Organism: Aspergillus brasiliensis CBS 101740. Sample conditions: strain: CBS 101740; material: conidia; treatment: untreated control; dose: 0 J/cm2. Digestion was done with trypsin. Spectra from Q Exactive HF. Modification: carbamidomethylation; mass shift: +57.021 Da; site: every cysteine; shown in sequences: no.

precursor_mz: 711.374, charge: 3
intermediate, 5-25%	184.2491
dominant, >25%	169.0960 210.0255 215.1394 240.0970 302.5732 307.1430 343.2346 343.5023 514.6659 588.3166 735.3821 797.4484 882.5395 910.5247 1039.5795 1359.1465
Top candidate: IELRPTSIEQETFPAICK - 90%
Modifications: only the fixed ones
Formula: C94H154N24O30S
Calculated monoisotopic mass: 2131.0983 Da
Bond coverage: 6 of 17
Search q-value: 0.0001
Species: Aspergillus brasiliensis
Residues whose order the peaks leave open: I1-S7, Q10-T12, P14-I16, C17-K18
Matched peaks:
| m/z | ion |
|---|---|
| 307.1430 | y2 |
| 588.3166 | y5 |
| 735.3821 | y6 |
| 797.4484 | b7 |
| 910.5247 | b8 |
| 1039.5795 | b9 |
| 215.1394 | a2 |
| 882.5395 | a8 |
| 169.0960 | internal PA |